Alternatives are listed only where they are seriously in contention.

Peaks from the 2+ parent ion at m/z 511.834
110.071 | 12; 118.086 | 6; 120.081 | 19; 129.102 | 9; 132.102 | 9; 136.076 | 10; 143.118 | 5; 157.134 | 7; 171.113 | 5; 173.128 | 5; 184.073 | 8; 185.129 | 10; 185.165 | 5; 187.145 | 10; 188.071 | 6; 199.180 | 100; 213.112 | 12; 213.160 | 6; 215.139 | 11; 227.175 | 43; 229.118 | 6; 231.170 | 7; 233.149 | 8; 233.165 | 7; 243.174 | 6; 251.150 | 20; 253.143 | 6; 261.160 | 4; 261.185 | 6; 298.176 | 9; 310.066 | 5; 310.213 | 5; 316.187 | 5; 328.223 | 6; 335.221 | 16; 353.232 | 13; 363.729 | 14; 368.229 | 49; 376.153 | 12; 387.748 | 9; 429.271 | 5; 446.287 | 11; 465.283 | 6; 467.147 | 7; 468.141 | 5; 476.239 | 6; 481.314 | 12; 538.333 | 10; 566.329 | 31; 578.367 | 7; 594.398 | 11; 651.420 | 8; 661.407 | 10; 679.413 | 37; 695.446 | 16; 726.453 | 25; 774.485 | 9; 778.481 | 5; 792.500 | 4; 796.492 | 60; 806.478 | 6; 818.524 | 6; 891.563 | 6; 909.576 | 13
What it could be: {"ILTTLIHLV": "99%"}
PTMs: none
Formula: C49H87N11O12
Calculated mass: 1021.6536 Da
Explained intensity: 55%
Bonds covered: 8 of 8
Protein: Importin-11 (IPO11, Q9UI26)
Location: 623-631
Measured neutral mass: 1021.653 Da
Fragment assignments: 199.18 (a2); 796.49 (y7); 368.23 (y3); 227.18 (b2); 251.15 (internal-IH); 695.45 (y6); 909.58 (y8); 481.31 (y4); 110.07 (Imm-H); 215.14 (internal-LT); 594.40 (y5); 446.29 (y8-H2O²⁺); 187.15 (internal-LT-CO); 387.75 (b7-H2O²⁺); 774.49 (b7-H2O); 298.18 (internal-LTT-H2O); 231.17 (y2); 891.56 (y8-H2O); 328.22 (b3); 118.09 (y1); 465.28 (internal-TLIH); 213.16 (y2-H2O); 778.48 (y7-H2O); 429.27 (b4); 316.19 (internal-LTT); 310.21 (b3-H2O); 792.50 (b7)

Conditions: The sample originates from Homo sapiens. The spectra come from peptides that were not subjected to protease digestion. Spectra were acquired by HCD fragmentation; the instrument was Orbitrap Fusion Lumos.